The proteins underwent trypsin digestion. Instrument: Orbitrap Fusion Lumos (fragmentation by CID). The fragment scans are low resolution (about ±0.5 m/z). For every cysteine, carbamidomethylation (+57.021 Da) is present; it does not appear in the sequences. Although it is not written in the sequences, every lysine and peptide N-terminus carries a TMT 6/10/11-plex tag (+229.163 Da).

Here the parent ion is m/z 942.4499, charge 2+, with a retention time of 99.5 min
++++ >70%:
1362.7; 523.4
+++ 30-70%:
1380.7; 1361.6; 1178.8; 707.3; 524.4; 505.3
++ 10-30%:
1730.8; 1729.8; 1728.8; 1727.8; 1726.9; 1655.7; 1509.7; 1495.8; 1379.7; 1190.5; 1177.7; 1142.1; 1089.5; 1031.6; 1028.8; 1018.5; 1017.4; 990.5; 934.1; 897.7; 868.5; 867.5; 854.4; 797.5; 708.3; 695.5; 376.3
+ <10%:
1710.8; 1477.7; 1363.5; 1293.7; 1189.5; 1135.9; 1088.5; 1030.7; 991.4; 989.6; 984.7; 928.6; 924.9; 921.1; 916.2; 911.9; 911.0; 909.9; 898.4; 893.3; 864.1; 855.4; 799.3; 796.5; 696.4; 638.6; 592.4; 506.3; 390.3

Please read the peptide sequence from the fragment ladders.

The precursor at m/z 942.4499 with charge 2+ has a neutral mass of 1882.885 Da.

y ions read from the C-terminal end; the starting point is water plus a proton (19.018):
y1 376.3: +357.3 = K(+229.16)
y2 523.4: +147.1 = F
y3 638.6: +115.2 = D
y4 695.5: +56.9 = G
y5 796.5: +101.0 = T
y6 867.5: +71.0 = A
y7 1030.7: +163.2 = Y
y8 1177.7: +147.0 = F
y10 1379.7: +202.0 = a gap that may be A + M, or D + S, or T + T (this step gives no order)
Mass difference, last y ion to MH+: 504.2 = a gap that may be C(+57.02) + D, or F + Q, or M(+15.99) + Q, after taking off the terminal +229.16 (this step gives no order)

b series, read from the N-terminus, starting from a proton (1.007):
b1 390.3: +389.3 = C(+57.02) with the terminal +229.16
b2 505.3: +115.0 = D
b3 592.4: +87.1 = S
b4 707.3: +114.9 = D
b5 854.4: +147.1 = F
b6 1017.4: +163.0 = Y
b7 1088.5: +71.1 = A
b8 1189.5: +101.0 = T
b10 1361.6: +172.1 = a gap that may be A + T, or D + G (this step gives no order)
Gap from the last b ion to MH+ - H2O: 504.3 = a gap that may be F + K(+229.16), or K(+229.16) + M(+15.99) (this step gives no order)

The spectrum matches CDSDFYATGDFK, whose calculated mass is 1882.881 Da.

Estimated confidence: high, 99%
Identified fragments: 1362.7 is y10-NH3+, 523.4 is y2+, 707.3 is b4+, 1361.6 is b10+, 524.4 is y2+ isotope, 505.3 is b2+, 708.3 is b4+ isotope, 1177.7 is y8+, 1017.4 is b6+, 695.5 is y4+, 854.4 is b5+, 867.5 is y6+, 1379.7 is y10+, 376.3 is y1+, 796.5 is y5+, 1088.5 is b7+, 855.4 is b5+ isotope, 1030.7 is y7+, 638.6 is y3+, 1363.5 is y10-NH3+ isotope, 592.4 is b3+, 390.3 is b1+, 1189.5 is b8+, 989.6 is a6+, 1477.7 is y11-NH3+